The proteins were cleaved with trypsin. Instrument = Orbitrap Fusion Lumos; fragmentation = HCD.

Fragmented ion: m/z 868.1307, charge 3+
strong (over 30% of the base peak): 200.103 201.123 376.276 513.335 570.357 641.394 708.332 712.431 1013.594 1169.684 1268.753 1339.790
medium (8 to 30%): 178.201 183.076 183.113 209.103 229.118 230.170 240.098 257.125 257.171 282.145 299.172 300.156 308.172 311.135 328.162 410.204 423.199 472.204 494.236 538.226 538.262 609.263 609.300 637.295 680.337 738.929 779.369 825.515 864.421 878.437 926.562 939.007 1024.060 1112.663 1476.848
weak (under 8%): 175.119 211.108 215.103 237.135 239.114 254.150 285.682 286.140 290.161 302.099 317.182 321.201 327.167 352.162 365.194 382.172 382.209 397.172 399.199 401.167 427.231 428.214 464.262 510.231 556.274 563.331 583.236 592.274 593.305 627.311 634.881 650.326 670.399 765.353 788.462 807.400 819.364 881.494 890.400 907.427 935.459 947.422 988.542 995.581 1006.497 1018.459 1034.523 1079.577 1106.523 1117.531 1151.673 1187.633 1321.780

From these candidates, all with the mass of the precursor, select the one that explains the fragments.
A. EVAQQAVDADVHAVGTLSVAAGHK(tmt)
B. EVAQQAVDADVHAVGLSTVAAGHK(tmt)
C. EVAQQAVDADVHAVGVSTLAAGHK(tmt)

Option: C; peptide: EVAQQAVDADVHAVGVSTLAAGHK(tmt).

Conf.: 0.99
Marked peaks:
- 200.103: internal AQ
- 201.123: a2
- 209.103: internal HA
- 211.108: b2-H2O
- 215.103: internal VD
- 229.118: b2
- 230.170: tag ion
- 237.135: internal VH
- 257.125: internal QQ
- 257.171: y2^2+
- 282.145: b3-H2O
- 285.682: y3^2+
- 286.140: internal AVD
- 299.172: internal VAQ
- 300.156: b3
- 302.099: internal DAD
- 308.172: internal VHA
- 321.201: y4^2+
- 328.162: internal AQQ
- 352.162: internal DVH
- 365.194: internal HAVG
- 376.276: y1
- 399.199: internal AQQA
- 401.167: internal VDAD
- 410.204: b4-H2O
- 423.199: internal ADVH
- 427.231: internal VAQQ
- 428.214: b4
- 513.335: y2
- 538.262: b5-H2O
- 556.274: b5
- 570.357: y3
- 609.300: b6-H2O
- 627.311: b6
- 634.881: y11^2+
- 641.394: y4
- 670.399: y12^2+
- 712.431: y5
- 738.929: y13^2+
- 788.462: y14^2+
- 825.515: y6
- 881.494: y16^2+
- 926.562: y7
- 939.007: y17^2+
- 988.542: y18^2+
- 995.581: y8-H2O
- 1013.594: y8
- 1024.060: y19^2+
- 1079.577: y20-NH3^2+
- 1112.663: y9
- 1151.673: y10-H2O
- 1169.684: y10
- 1187.633: y22^2+
- 1268.753: y11
- 1321.780: y12-H2O
- 1339.790: y12
- 1476.848: y13